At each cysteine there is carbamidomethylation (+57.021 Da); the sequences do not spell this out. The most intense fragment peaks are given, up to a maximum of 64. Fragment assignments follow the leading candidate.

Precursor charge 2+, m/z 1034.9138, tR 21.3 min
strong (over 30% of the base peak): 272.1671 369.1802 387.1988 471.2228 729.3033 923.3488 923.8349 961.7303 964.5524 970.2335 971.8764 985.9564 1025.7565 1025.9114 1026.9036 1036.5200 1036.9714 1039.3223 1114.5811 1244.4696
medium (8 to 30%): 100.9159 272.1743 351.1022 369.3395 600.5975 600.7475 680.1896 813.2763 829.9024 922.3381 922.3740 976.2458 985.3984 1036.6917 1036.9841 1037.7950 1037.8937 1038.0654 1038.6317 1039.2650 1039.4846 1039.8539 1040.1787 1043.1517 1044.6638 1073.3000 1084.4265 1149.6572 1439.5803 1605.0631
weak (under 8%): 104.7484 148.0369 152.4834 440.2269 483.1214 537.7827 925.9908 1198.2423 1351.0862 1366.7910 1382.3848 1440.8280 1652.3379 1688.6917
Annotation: {"y2 +PR": 272.1743, "y3 +D": 387.1988, "y5 +VY(ph)": 729.3033, "y8 +PEE": 1084.4265, "y9 +C": 1244.4696, "y14²⁺": 922.3381, "b8": 985.3984, "b12": 1439.5803, "precursor-H2O²⁺": 1025.9114}
Best hit: KPEDPEECPEEVY(ph)DPR (probable)
Monoisotopic mass: 2067.8133 Da
Mass error: -0.1 ppm
Share of listed intensity explained: 17%
Backbone bonds with an ion: 7 of 15
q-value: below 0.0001
Organism: Homo sapiens
Order not shown by the fragments: K1-P2, E3-E7, P9-E11, P15-R16

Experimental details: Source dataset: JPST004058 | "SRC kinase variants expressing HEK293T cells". Sample source (organism): Homo sapiens. Sample details: strain: HEK293T; material: cell lysate; extract: TiO2 phosphopeptide enrichment. The protease used was trypsin.